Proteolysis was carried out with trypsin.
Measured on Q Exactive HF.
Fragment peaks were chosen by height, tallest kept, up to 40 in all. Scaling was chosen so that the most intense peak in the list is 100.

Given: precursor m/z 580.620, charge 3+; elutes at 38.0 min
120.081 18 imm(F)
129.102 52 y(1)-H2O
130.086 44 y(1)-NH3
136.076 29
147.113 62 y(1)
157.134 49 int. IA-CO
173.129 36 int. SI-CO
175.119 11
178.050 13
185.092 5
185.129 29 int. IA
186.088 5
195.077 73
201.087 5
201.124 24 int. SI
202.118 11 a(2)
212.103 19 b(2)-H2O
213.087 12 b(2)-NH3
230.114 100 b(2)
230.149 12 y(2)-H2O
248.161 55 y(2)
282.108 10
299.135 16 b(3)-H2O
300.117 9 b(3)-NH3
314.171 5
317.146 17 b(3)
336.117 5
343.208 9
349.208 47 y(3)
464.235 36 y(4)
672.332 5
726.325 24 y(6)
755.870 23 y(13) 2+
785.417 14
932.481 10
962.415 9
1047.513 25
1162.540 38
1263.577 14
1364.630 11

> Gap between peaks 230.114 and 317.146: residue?
gap=87.032; residue=serine (S); residue mass=87.032

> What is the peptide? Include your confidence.
TQSIADREIFDDTTK 0.99

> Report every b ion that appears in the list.
b2 and b3.

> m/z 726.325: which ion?
m/z 726.325 is assigned as y(6), that is, the last 6 residues (FDDTTK), charge 1+.

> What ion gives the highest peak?
m/z 230.114 = b(2); the first 2 residues (TQ), charge 1+.